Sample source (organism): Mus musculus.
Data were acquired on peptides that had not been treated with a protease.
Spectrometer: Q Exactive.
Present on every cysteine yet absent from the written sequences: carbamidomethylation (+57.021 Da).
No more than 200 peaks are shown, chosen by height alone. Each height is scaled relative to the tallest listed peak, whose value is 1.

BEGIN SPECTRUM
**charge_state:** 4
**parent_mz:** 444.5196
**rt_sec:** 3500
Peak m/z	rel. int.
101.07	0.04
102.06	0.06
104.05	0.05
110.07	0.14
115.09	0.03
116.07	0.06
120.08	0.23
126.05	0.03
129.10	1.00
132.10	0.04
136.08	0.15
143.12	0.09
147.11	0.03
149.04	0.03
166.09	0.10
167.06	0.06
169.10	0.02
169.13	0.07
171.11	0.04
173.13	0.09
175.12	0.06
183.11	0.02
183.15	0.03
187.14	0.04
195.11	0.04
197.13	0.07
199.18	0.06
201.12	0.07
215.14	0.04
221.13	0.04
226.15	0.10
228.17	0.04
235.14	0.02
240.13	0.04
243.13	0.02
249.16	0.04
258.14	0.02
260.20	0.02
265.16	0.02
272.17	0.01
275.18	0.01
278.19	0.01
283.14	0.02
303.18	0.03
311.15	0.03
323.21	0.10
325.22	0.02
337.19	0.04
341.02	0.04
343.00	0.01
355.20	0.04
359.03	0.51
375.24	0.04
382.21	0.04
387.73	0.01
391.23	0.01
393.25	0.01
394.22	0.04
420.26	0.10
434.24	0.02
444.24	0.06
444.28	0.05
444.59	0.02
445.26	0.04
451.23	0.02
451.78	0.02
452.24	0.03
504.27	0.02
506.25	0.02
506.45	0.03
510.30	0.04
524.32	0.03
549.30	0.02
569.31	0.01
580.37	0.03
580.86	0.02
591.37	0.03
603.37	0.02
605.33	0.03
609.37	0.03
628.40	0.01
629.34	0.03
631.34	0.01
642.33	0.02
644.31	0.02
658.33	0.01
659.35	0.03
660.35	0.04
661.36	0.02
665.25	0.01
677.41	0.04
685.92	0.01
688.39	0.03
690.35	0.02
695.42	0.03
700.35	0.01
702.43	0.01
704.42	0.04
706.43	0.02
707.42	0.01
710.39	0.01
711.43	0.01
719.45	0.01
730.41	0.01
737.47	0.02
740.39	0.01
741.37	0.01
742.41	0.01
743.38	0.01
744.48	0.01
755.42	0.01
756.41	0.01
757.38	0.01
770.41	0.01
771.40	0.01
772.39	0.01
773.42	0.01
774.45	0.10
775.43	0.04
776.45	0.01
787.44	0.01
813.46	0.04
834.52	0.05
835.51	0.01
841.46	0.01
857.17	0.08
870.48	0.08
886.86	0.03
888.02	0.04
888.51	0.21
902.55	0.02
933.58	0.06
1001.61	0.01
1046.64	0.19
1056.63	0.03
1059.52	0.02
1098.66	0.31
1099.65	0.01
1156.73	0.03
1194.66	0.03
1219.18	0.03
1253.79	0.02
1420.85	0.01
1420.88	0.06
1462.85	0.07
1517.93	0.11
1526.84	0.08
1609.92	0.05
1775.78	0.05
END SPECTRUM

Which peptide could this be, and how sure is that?
#1 [+42.0106]-SKPPPKPVKPGQVKVF [99%]

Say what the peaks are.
{"166.09": "y1", "265.16": "y2", "393.25": "y3", "197.13": "y3^2", "902.55": "y8", "451.78": "y8^2", "1420.88": "y13", "1517.93": "y14", "258.14": "b2", "355.20": "b3", "452.24": "b4", "549.30": "b5", "677.41": "b6", "774.45": "b7", "387.73": "b7^2", "1001.61": "b9", "1098.66": "b10", "375.24": "y3-H2O", "702.43": "y13-NH3^2", "240.13": "b2-H2O", "337.19": "b3-H2O", "169.10": "b3-H2O^2", "434.24": "b4-H2O", "102.06": "a1", "283.14": "internal-PGQ", "323.21": "internal-KPP", "325.22": "internal-KPV", "382.21": "internal-PGQV", "420.26": "internal-KPPP", "510.30": "internal-PGQVK", "609.37": "internal-PGQVKV", "101.07": "imm(Q)", "120.08": "imm(F)"}

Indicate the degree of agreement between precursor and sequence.
The m/z calculates to 444.5199, so the error is -0.7 ppm.

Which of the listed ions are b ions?
b2, b3, b4, b5, b6, b7, b9 and b10.